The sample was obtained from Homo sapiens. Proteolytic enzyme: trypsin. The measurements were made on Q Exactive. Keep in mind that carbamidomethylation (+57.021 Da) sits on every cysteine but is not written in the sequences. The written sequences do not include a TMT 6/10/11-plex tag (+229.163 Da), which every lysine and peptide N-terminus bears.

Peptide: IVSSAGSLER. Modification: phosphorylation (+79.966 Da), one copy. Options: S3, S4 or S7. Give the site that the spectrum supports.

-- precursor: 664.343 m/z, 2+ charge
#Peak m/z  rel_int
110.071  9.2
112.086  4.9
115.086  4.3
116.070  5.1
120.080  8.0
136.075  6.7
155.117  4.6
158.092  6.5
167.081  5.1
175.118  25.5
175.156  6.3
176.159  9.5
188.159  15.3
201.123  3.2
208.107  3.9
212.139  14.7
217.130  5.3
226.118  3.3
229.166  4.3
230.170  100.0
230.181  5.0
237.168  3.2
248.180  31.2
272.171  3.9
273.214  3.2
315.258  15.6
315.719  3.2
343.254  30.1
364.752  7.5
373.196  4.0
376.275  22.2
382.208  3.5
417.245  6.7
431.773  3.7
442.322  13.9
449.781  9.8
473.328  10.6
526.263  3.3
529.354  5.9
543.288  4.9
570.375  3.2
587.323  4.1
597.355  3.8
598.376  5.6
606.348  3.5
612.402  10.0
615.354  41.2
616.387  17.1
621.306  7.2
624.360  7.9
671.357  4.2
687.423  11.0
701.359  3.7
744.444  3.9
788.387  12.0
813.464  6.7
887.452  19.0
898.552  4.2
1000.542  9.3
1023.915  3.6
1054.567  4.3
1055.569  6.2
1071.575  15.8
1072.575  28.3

The site of modification is S7; the peptide is IVSSAGS[+79.9663]LER. Looking at b4 at 616.387, b5 at 687.423 and b6 at 744.444, the match is with S7, not with S4. There is a fit between b3 at 529.354, b4 at 616.387 and b5 at 687.423 and S7, and none between b3 at 529.354, b4 at 616.387 and b5 at 687.423 and S3.

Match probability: 99%
Identified fragments:
| m/z | ion |
|---|---|
| 112.086 | immonium R-NH3 |
| 158.092 | y1-NH3 |
| 175.118 | y1 |
| 230.170 | cleaved tag |
| 315.258 | a1 |
| 343.254 | b1 |
| 417.245 | y3 |
| 442.322 | b2 |
| 529.354 | b3 |
| 543.288 | y5-H3PO4 |
| 598.376 | b4-H2O |
| 615.354 | parent-H3PO4^2 |
| 616.387 | b4 |
| 687.423 | b5 |
| 701.359 | y7-H3PO4 |
| 744.444 | b6 |
| 788.387 | y8-H3PO4 |
| 813.464 | b7-H3PO4 |
| 887.452 | y9-H3PO4 |